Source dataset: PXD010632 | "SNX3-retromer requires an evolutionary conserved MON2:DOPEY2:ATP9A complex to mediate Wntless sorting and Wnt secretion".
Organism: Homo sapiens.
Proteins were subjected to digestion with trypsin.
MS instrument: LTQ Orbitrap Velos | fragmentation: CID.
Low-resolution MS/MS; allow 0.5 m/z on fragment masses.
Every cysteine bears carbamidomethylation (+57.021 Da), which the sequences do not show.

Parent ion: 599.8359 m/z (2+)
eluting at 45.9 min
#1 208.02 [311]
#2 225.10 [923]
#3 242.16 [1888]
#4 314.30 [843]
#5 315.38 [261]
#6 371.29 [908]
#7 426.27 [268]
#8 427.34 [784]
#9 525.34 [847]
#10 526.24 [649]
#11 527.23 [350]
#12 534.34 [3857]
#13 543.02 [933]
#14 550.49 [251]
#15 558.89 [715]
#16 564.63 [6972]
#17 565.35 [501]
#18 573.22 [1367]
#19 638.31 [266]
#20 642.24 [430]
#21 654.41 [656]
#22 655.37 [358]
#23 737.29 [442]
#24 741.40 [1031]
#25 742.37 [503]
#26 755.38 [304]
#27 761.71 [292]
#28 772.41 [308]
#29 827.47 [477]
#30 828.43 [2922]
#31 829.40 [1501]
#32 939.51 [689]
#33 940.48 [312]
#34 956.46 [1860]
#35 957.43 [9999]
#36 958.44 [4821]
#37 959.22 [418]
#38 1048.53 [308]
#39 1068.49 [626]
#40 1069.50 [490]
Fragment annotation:
314.30,y2 +YK[Label:2H(4)]
427.34,y3 +L
654.41,y5 +QV
741.40,y6 +S
828.43,y7 +S
957.43,y8 +E
242.16,b2 +IQ
371.29,b3 +E
772.41,b7
1048.53,b9 +LY
939.51,y8-H2O
1068.49,y9-NH3
534.34,y9-H2O^2
225.10,b2-NH3
755.38,b7-NH3
742.37,y6 iso1
829.40,y7 iso1
958.44,y8 iso1
1069.50,y9-NH3 iso1
Peptide: IQESSQVLYK[Label:2H(4)]
Confidence: very strong, 99%
Formula: C53H83[2H]4N13O18
Organism: Homo sapiens
Precursor neutral mass: 1197.657 Da
Residues whose order the peaks leave open: I1-Q2, Q6-V7